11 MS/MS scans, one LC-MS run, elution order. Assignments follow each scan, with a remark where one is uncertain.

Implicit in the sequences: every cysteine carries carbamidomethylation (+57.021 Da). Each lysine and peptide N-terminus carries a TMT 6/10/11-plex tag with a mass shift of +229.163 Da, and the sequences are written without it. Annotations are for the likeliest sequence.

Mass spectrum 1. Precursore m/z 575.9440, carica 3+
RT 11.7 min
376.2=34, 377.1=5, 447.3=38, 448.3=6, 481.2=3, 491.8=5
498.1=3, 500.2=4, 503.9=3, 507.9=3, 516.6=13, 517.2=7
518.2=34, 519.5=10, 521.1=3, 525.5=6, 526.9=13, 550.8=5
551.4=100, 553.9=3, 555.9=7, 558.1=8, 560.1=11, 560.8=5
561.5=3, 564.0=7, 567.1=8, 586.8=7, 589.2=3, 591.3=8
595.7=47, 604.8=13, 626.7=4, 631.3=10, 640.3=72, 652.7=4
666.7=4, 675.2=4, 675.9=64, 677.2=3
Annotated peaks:
  376.2 y1
  447.3 y2
  518.2 y3
  589.2 y4
  604.8 b10^2+
  640.3 b11^2+
  675.9 b12^2+
  516.6 b8-H2O^2+
  560.1 b9-H2O^2+
  595.7 b10-H2O^2+
  631.3 b11-H2O^2+
  377.1 y1 iso1
  448.3 y2 iso1
Ranking:
#1 SM(+15.99)SSSSS(+79.97)ASAAAK 0.15
#2 SM(+15.99)SSSS(+79.97)SASAAAK 0.15
#3 SM(+15.99)SSS(+79.97)SSASAAAK 0.15
#4 SM(+15.99)SSSSSAS(+79.97)AAAK 0.15
Same sequence; the site is what is uncertain.

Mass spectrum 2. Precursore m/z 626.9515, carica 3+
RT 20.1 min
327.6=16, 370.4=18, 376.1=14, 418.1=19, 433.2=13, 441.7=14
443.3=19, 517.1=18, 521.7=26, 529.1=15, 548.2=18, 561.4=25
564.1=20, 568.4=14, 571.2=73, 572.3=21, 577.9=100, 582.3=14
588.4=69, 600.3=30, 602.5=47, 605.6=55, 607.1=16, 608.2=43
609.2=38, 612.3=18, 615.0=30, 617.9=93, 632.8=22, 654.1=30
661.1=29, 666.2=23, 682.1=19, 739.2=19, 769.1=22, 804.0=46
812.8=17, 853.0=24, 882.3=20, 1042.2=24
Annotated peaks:
  418.1 y3
  517.1 y4
  654.1 y5
  327.6 y5^2+
  769.1 y6
  882.3 y7
  441.7 y7^2+
  1042.2 y8
  605.6 y10^2+
  853.0 b13^2+
  548.2 y9-H2O^2+
  571.2 b4-H3PO4
  739.2 b6-H3PO4
  564.1 b9-H3PO4^2+
  632.8 b10-H3PO4^2+
  804.0 b13-H3PO4^2+
  521.7 y8^2+ or y13^3+
  682.1 b10^2+ or b11-H3PO4^2+
  572.3 b4-H3PO4 iso1
Ranking:
#1 SGS(+79.97)QPACLDHVQDR 0.60
#2 S(+79.97)GSQPACLDHVQDR 0.40
Same sequence; the site is what is uncertain.

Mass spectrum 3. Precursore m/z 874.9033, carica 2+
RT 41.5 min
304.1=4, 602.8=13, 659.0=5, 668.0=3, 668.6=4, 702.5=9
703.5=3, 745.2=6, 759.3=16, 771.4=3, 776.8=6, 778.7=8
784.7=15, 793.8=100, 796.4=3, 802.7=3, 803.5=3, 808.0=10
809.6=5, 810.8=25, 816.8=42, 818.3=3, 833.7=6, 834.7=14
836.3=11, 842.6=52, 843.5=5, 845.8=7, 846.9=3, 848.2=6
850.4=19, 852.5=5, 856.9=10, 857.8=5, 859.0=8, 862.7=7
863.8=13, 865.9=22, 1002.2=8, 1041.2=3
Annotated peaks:
  304.1 y2
  836.3 b6
  818.3 b6-H2O
  865.9 parent-H2O^2+
Ranking:
#1 TGTAEM(+15.99)SS(+79.97)ILEER 0.50
#2 TGTAEM(+15.99)S(+79.97)SILEER 0.20
#3 TGT(+79.97)AEM(+15.99)SSILEER 0.10
#4 T(+79.97)GTAEM(+15.99)SSILEER 0.05
Same sequence; the site is what is uncertain.

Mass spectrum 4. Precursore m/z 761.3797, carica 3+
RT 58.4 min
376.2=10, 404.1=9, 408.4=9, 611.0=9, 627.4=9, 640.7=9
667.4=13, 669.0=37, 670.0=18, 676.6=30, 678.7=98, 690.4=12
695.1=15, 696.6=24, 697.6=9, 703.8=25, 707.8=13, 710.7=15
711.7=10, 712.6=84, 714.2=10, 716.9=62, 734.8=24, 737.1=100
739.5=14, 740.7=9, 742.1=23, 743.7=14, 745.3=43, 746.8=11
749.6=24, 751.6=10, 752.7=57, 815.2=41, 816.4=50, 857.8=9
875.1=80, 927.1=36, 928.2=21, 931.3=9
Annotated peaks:
  404.1 y3
  815.2 y7
  678.7 y12^2+
  714.2 y13^2+
  927.1 b7
  627.4 b10^2+
Ranking:
#1 STSSS(+79.97)PAPTQTLPNSITQR 0.50
#2 STSS(+79.97)SPAPTQTLPNSITQR 0.15
#3 STS(+79.97)SSPAPTQTLPNSITQR 0.10
#4 ST(+79.97)SSSPAPTQTLPNSITQR 0.05
Same sequence; the site is what is uncertain.

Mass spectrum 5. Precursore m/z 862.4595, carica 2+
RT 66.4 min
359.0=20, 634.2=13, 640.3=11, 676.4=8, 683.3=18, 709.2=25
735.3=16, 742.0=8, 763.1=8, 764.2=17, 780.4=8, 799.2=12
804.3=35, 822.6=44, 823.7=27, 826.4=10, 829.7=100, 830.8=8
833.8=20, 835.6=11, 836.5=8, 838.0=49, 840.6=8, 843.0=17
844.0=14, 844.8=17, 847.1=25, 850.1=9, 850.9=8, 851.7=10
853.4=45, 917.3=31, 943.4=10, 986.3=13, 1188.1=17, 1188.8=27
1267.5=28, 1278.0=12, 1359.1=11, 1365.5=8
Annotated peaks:
  683.3 y6
  917.3 y8
  1365.5 y12
  359.0 b1
  640.3 b4
  986.3 y9-H3PO4
  1267.5 y12-H3PO4
  634.2 y12-H3PO4^2+
  709.2 b5-H3PO4
  943.4 b7-H3PO4
  853.4 parent-H2O^2+
Ranking:
#1 EPLAS(+79.97)PHPAQLVR 0.90
Mods: phosphorylation on S5

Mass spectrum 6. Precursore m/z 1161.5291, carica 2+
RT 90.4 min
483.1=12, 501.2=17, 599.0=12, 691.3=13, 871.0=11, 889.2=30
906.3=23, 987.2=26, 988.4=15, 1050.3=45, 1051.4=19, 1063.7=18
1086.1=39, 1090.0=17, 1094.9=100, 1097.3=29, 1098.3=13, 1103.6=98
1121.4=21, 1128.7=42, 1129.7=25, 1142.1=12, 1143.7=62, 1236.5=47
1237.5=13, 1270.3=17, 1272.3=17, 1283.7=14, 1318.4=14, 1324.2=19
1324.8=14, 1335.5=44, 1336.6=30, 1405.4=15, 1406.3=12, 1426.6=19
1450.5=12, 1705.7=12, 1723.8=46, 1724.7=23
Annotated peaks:
  691.3 y4
  906.3 y7
  1050.3 y9
  1236.5 y10
  1335.5 y11
  1450.5 y12
  1723.8 y14
  599.0 b3
  987.2 b6
  1086.1 b7
  1272.3 b8
  1705.7 y14-H2O
  501.2 b3-H3PO4
  889.2 b6-H3PO4
  1318.4 b10-H3PO4
  1051.4 y9 iso1
  1237.5 y10 iso1
  1336.6 y11 iso1
  1724.7 y14 iso1
Ranking:
#1 S(+79.97)SDSWDVWGSGSASNNK 0.40
#2 SS(+79.97)DSWDVWGSGSASNNK 0.40
#3 SSDS(+79.97)WDVWGSGSASNNK 0.05
Same sequence; the site is what is uncertain.

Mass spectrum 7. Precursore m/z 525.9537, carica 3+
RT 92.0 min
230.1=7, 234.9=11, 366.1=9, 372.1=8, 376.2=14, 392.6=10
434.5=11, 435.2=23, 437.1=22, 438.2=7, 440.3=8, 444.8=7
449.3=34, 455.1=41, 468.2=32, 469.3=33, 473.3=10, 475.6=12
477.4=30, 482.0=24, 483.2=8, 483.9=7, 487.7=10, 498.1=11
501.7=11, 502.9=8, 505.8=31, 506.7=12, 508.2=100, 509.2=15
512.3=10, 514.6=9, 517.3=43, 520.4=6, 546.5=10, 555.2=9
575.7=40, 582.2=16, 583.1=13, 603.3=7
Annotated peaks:
  468.2 y4
  234.9 y4^2+
  582.2 y5
  498.1 b7^2+
  392.6 b6-H3PO4^2+
  505.8 b8-H3PO4^2+
Ranking:
#1 LGQSVS(+79.97)LNPPVR 0.55
#2 LGQS(+79.97)VSLNPPVR 0.35
Same sequence; the site is what is uncertain.

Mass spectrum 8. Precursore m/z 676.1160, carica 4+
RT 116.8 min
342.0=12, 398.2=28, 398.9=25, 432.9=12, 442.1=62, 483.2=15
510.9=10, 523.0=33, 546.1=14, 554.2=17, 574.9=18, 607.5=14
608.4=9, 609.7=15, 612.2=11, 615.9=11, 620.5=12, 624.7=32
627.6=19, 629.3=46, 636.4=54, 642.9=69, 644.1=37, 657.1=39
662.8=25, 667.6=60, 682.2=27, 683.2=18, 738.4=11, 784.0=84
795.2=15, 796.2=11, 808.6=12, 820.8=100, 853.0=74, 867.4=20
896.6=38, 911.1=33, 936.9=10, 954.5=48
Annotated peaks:
  629.3 y11^2+
  523.0 y14^3+
  867.4 y15^2+
  607.5 y16^3+
  636.4 y17^3+
  483.2 b3
  554.2 b4
  682.2 b5
  808.6 b15-H3PO4^2+
Ranking:
#1 GPVAQLSSS(+79.97)PVLPNGHQPLLQPR 0.60
#2 GPVAQLSS(+79.97)SPVLPNGHQPLLQPR 0.15
#3 GPVAQLS(+79.97)SSPVLPNGHQPLLQPR 0.15
Same sequence; the site is what is uncertain.

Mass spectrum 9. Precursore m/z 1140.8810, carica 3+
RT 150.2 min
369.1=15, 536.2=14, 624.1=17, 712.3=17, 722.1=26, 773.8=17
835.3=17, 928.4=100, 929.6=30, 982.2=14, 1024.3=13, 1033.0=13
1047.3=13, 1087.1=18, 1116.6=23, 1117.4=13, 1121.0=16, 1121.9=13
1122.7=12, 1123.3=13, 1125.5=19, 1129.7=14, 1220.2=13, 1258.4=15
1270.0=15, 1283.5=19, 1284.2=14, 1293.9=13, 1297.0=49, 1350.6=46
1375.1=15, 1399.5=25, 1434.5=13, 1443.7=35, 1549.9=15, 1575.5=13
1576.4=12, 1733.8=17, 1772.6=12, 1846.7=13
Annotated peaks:
  369.1 y3
  536.2 y4
  722.1 y6
  835.3 y7
  982.2 y8
  1575.5 y13
  712.3 b5
  928.4 b7
  773.8 b12^2+
  1024.3 b17^2+
  1220.2 b20^2+
  1293.9 b21^2+
  1350.6 b22^2+
  1047.3 y9-H3PO4
  1129.7 b19-H2O^2+
  929.6 b7 iso1
  1576.4 y13 iso1
Ranking:
#1 VVANVSEPETQYSVLNSNDYFIDAS(+79.97)PPR 0.90
Mods: phosphorylation on S25

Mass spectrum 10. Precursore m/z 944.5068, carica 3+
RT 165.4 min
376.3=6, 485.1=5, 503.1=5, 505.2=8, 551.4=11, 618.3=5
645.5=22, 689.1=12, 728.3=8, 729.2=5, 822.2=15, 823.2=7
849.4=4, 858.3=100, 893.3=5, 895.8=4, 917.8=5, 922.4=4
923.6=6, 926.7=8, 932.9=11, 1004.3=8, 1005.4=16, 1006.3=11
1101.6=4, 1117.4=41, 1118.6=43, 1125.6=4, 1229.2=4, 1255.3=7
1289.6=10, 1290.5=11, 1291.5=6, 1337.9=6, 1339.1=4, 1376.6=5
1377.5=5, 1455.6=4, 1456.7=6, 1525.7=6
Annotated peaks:
  376.3 y1
  505.2 y2
  618.3 y3
  822.2 y5
  1289.6 y9
  645.5 y9^2+
  1376.6 y10
  689.1 y10^2+
  858.3 y13^2+
  1004.3 b7
  1117.4 b8
  1455.6 b11
  728.3 b11^2+
  1005.4 b16^2+
  485.1 b3-H3PO4
  1525.7 b12-NH3
  823.2 y5 iso1
Ranking:
#1 VSS(+79.97)PPQVLPQLSPEQLGM(+15.99)IEK 0.70
#2 VS(+79.97)SPPQVLPQLSPEQLGM(+15.99)IEK 0.15
Same sequence; the site is what is uncertain.

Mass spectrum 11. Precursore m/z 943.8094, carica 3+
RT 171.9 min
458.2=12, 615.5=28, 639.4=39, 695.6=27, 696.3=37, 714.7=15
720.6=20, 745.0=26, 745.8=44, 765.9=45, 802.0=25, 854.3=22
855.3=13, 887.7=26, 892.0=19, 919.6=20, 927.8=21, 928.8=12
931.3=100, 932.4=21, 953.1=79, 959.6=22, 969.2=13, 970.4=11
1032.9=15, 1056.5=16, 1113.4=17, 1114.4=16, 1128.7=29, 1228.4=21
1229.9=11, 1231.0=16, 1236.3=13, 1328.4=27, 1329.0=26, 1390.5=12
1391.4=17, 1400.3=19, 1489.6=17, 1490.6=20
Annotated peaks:
  458.2 y4
  854.3 y8
  1056.5 y10
  1113.4 y11
  720.6 y14^2+
  639.4 b9^2+
  1390.5 b10
  1489.6 b11
  802.0 b12^2+
  887.7 b14^2+
  931.3 b15^2+
  1236.3 b21^2+
  1328.4 b23^2+
  696.3 b10^2+ or b11-H3PO4^2+
  855.3 y8 iso1
Ranking:
#1 TFSSS(+79.97)DTELLVLNGSDPVAEVAIR 0.25
#2 TFS(+79.97)SSDTELLVLNGSDPVAEVAIR 0.20
#3 TFSS(+79.97)SDTELLVLNGSDPVAEVAIR 0.20
#4 T(+79.97)FSSSDTELLVLNGSDPVAEVAIR 0.10
Same sequence; the site is what is uncertain.

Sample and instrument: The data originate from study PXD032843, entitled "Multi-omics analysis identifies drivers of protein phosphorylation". Biological source: Mus musculus. Conditions of this sample: strain: Collaborative Cross strains (mixed in multiplex); material: liver; treatment: fasted 6 hours; extract: Fe-NTA phosphopeptide enrichment; multiplexed samples: male and female mice of 58 Collaborative Cross strains plus pooled reference. Proteins were cut into peptides with trypsin. These are CID spectra. Fragments were measured at unit resolution, so match them within 0.5 m/z.